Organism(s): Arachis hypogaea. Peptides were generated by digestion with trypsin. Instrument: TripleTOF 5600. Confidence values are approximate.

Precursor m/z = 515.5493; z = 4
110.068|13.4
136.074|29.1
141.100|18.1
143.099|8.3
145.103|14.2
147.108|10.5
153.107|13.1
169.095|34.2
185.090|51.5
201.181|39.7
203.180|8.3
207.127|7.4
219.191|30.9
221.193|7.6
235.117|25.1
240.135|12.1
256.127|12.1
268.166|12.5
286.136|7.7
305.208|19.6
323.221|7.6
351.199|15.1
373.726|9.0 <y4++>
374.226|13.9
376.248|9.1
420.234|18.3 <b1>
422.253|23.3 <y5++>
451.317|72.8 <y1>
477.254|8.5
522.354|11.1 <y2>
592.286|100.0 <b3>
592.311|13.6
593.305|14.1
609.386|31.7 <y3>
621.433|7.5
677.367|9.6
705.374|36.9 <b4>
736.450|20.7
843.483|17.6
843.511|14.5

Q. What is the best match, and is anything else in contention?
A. [iTRAQ8plex]-DGDLLEGVIPHSAK[iTRAQ8plex] (confidence 0.99)

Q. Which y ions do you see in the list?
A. y1, y2, y3, y4 and y5.